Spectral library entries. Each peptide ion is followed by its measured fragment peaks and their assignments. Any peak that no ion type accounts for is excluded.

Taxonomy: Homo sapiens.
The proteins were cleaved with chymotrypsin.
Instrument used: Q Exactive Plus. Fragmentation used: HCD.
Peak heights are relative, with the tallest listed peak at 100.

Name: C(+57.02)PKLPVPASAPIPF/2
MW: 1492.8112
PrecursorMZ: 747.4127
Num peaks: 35
120.081 4 immonium F
141.102 1 int PA-CO
169.097 3 int PA
183.149 7 int LP-CO
211.144 3 int LP
263.139 100 y2
327.166 3 int PASA
386.185 2 b3
424.217 1 int PASAP
432.244 2 b8²⁺
466.754 4 b9-H2O²⁺
473.275 2 y4
475.759 3 b9²⁺
499.269 7 b4
502.272 7 b10-H2O²⁺
511.277 6 b10²⁺
523.288 1 int PVPASA
537.302 3 int PASAPI
550.800 1 b11-H2O²⁺
559.805 2 b11²⁺
596.322 1 b5
678.369 1 b6-NH3
695.390 10 b6
792.446 1 b7
799.432 1 y8
863.480 2 b8
950.513 1 b9
993.548 1 a10
1003.536 2 b10-H2O
1004.525 2 b10-NH3
1021.548 12 b10
1118.604 1 b11
1203.692 4 a12
1214.670 1 b12-NH3
1231.687 11 b12
Chance of being right: 99%

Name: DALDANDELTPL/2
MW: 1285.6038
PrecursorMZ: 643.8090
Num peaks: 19
102.055 4 immonium E
132.102 6 y1
159.076 5 a2
171.113 3 int TP-CO
187.071 9 b2
197.128 2 int LT-H2O
199.107 3 int TP
201.123 4 int LD-CO
215.139 3 int LT
229.117 3 int LD
229.154 100 y2
300.158 3 b3
330.202 5 y3
359.119 2 int NDE
415.182 4 b4
416.140 2 int DAND
486.219 2 b5
827.296 2 b8-NH3
844.329 3 b8
Chance of being right: 99%